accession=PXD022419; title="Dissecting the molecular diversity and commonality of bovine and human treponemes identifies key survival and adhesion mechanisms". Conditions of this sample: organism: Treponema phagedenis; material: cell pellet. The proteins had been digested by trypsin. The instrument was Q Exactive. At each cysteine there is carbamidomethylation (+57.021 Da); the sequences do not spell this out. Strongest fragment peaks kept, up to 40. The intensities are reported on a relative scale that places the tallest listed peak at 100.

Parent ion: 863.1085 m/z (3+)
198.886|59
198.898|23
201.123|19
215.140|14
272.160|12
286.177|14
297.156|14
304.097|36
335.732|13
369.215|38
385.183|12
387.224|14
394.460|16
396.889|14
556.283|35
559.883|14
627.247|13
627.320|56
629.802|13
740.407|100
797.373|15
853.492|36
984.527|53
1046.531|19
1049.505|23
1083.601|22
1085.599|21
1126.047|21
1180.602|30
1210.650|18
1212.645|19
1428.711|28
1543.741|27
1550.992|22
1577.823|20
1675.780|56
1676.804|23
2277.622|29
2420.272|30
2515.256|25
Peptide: TALTVGVGTIMDSEEVMILATGHNK
Match confidence: fairly high
Mods: none | Formula: C110H187N29O38S2 | Calculated mass: 2586.3033 Da | Intensity explained: 46% | Backbone bonds with an ion: 11 of 24 | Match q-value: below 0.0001 | From protein: Glucosamine-6-phosphate deaminase (nagB, A0A0B7GPS1) | Position in protein: 184-208 | Observed mass: 2586.304 Da
Fragment annotation:
y7: 740.41
y6: 627.32
y9: 984.53
b4-H2O: 369.22
y8: 853.49
y5: 556.28
y13: 1428.71
y14: 1543.74
y10: 1083.60
y11: 1212.65
internal TV: 201.12
internal LT: 215.14
b4: 387.22
b3: 286.18
internal GTI: 272.16